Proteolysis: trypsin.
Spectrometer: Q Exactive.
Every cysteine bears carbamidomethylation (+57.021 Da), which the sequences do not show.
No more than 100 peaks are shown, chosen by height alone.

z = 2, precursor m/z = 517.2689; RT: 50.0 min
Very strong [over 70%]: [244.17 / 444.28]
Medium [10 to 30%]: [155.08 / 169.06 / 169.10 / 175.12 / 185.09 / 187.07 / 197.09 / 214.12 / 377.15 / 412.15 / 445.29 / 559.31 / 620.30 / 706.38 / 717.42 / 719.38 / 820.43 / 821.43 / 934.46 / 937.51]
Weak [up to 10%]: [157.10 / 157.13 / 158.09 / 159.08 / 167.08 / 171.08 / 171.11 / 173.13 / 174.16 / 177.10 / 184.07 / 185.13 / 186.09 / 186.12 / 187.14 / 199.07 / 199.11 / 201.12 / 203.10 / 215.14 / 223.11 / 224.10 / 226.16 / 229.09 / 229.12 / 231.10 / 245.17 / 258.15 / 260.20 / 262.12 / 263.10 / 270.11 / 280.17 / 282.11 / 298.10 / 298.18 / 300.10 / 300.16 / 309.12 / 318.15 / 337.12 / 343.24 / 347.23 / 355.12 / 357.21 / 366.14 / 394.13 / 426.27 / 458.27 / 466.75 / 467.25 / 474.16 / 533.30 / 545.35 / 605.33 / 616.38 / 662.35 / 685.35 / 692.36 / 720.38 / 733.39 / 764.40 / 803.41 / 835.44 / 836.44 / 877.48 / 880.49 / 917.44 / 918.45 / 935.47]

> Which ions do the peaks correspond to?
y2 at 260.20, y3 at 347.23, y4 at 444.28, y5 at 559.31, y6 at 706.38, y7 at 820.43, y8 at 934.46, b2 at 214.12, y4-H2O at 426.27, y8-NH3 at 917.44, b2-NH3 at 197.09, a2 at 186.12, internal-PSI-H2O at 280.17, internal-PSI at 298.18, internal-NFD at 377.15, y4 13C at 445.29, y7 13C at 821.43, y8-NH3 13C at 918.45, y8 13C at 935.47

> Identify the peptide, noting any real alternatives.
VNNFDPSIK
Match confidence: secure, 99%
Could also be: none